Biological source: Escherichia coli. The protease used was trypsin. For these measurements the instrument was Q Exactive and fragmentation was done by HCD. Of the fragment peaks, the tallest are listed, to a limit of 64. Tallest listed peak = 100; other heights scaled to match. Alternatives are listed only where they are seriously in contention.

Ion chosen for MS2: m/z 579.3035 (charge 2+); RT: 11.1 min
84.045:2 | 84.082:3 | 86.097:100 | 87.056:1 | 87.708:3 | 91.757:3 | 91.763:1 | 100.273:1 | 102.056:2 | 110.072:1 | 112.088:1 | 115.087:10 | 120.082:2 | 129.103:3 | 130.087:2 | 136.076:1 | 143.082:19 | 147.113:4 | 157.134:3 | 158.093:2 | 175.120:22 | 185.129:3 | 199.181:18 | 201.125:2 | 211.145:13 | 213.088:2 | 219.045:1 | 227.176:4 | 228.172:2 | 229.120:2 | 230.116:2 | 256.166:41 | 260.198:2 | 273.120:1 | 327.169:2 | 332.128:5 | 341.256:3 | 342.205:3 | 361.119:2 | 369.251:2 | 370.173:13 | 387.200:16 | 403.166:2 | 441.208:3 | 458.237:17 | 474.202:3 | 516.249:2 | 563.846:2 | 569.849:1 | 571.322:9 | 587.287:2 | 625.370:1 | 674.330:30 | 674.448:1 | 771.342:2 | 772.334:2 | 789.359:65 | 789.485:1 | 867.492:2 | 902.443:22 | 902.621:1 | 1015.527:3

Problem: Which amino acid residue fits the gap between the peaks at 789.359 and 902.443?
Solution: Between the peaks lies a gap of 113.084, matching leucine or isoleucine (L/I), for which the residue mass is 113.084.

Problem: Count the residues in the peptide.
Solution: The peptide has 11 residues.

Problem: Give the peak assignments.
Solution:
- 86.097: L/I immonium
- 112.088: R-NH3 immonium
- 115.087: a2
- 143.082: b2
- 157.134: int AL-CO
- 158.093: y1-NH3
- 175.120: y1
- 185.129: int AL
- 199.181: int LI-CO
- 201.125: int ID-CO
- 213.088: int PD
- 219.045: int DC
- 227.176: int LI
- 228.172: a3
- 229.120: int ID
- 256.166: b3
- 273.120: y2-NH3
- 332.128: int IDC
- 341.256: a4
- 342.205: int LID
- 369.251: b4
- 370.173: y3-NH3
- 387.200: y3
- 403.166: int DCLA
- 441.208: y4-NH3
- 458.237: y4
- 571.322: y5
- 587.287: b6
- 674.330: y6
- 771.342: y7-H2O
- 772.334: y7-NH3
- 789.359: y7
- 902.443: y8
- 1015.527: y9

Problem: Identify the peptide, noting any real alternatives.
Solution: AALIDCLAPDR
Confidence: very strong, 99%

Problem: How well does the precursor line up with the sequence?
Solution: Calc. m/z 579.3028, error +1.2 ppm.

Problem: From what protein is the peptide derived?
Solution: Outer membrane protein A (ompA, P0A911), residues 318 to 328.

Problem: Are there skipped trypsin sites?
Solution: It has none.

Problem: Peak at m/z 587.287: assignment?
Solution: Peak m/z 587.287 -> b6: the first 6 residues (AALIDC), charge 1+.